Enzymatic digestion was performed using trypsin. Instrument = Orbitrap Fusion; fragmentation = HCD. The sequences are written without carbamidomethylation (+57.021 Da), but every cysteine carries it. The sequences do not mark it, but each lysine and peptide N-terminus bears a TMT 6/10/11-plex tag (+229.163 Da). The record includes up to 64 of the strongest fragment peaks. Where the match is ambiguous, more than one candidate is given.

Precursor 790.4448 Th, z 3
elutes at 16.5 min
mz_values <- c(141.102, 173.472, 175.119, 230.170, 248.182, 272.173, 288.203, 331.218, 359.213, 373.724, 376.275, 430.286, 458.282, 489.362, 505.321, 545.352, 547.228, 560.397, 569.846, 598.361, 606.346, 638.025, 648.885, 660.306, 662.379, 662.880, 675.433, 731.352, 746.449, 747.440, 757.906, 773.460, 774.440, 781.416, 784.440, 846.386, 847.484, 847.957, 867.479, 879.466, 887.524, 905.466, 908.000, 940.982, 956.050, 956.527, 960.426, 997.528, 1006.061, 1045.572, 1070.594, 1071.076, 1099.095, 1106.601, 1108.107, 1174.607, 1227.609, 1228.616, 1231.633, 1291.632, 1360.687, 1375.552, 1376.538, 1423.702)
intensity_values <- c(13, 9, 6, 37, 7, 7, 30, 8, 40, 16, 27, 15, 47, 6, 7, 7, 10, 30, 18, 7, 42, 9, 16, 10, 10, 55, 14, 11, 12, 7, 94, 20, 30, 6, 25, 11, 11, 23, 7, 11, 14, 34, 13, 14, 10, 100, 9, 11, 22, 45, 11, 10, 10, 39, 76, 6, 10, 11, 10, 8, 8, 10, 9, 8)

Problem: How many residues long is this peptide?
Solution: A total of 16 residues.

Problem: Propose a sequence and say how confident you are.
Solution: EVPPKEGEPTGDDAIK
Confidence in the match: near certain

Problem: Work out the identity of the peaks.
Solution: tag ion = 230.170 | a1 = 331.218 | b1 = 359.213 | y1 = 376.275 | a2 = 430.286 | b2 = 458.282 | y2 = 489.362 | b5(2+) = 505.321 | y3 = 560.397 | b6(2+) = 569.846 | b7(2+) = 598.361 | b8(2+) = 662.880 | y4 = 675.433 | prec-H2O(3+) = 784.440 | y6 = 847.484 | b12(2+) = 847.957 | int. PPKEGE = 867.479 | b13(2+) = 905.466 | y13(2+) = 908.000 | b14(2+) = 940.982 | y14(2+) = 956.527 | b15(2+) = 997.528 | y15(2+) = 1006.061 | y8 = 1045.572 | y9 = 1174.607 | y10 = 1231.633 | y11 = 1360.687

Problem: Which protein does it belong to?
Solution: Uncharacterized protein (CHLRE_09g416350v5, A8J513), residues 86 to 101.

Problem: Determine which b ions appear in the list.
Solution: b1, b2, b5, b6, b7, b8, b12, b13, b14 and b15.